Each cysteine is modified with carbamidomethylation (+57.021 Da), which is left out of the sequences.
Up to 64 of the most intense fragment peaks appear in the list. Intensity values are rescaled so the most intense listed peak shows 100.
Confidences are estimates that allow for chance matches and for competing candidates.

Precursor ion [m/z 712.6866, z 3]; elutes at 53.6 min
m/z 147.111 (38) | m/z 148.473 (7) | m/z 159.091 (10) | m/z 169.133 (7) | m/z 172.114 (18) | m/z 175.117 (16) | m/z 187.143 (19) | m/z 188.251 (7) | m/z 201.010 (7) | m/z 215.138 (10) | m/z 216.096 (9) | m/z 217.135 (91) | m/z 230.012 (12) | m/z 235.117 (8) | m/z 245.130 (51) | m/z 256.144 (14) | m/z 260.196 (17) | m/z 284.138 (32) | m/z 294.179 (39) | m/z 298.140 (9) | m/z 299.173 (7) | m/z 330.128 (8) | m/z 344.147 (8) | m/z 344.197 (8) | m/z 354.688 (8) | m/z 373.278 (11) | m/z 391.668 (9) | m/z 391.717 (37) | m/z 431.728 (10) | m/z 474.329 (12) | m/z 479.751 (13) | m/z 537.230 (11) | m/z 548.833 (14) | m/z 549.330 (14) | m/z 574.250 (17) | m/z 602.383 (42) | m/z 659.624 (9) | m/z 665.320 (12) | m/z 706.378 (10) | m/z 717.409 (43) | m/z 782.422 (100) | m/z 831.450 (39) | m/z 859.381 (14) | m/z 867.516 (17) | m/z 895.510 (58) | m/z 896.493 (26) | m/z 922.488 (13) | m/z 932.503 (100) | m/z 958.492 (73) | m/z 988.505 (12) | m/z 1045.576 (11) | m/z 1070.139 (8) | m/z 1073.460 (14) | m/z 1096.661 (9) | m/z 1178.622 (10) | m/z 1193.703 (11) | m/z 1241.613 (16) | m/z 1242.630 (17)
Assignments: y9 (932.503), a2 (217.135), b2 (245.130), y7 (717.409), y6 (602.383), y8 (831.450), y1 (147.111), y3++ (187.143), b5 (574.250), y2 (260.196), b8 (859.381), b10-H2O (1073.460), y4 (474.329), y3 (373.278), y10 (1045.576), internal TI (215.138), internal TN (216.096), internal VDD (330.128), b3 (344.197)
Call: MLVDDIGDMTITNDGATILK - 90%
PTMs: none
Formula: C90H154N22O33S2
Precursor error: -5.2 ppm
Neutral mass: 2135.038 Da

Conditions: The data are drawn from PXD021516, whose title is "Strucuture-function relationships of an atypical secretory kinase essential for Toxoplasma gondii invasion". Material from Toxoplasma gondii GT1 was analysed. RON4 immunoprecipitate run into SDS-PAGE gel, in-gel trypsin digestion, nanoLC (Easy nLC 1000, C18) on Q Exactive Plus Orbitrap. The peptides come from proteins digested with trypsin. Acquired on Q Exactive Plus.